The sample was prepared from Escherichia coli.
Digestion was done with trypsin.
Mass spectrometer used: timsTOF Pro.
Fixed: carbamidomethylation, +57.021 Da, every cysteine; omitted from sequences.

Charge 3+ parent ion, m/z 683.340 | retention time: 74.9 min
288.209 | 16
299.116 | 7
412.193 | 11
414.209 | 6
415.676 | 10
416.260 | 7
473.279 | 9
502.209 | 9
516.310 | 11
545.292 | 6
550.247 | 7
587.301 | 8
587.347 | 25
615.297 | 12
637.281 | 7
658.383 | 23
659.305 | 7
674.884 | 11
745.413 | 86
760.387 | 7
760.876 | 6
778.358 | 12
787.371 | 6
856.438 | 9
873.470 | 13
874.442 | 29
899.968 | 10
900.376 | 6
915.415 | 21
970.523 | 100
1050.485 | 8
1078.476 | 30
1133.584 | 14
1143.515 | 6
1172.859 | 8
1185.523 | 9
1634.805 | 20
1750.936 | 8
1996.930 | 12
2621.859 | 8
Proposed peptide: NWIDKEEYPQSAAIDLR, probability 0.99
PTMs: none
Calculated mass: 2047.0011 Da
Share of listed intensity explained: 67%
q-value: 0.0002
Measured neutral mass: 2046.998 Da
Stretches of unproven order: N1-W2, K5-E7, I14-R17
Peak identities: 516.310 (y4); 587.347 (y5); 658.383 (y6); 745.413 (y7); 873.470 (y8); 970.523 (y9); 1133.584 (y10); 760.387 (y13^2+); 1634.805 (y14); 874.442 (y15^2+); 414.209 (b3); 915.415 (b7); 1078.476 (b8); 856.438 (y8-17); 1050.485 (a8); 502.209 (DKEE internal); 550.247 (KEEY internal)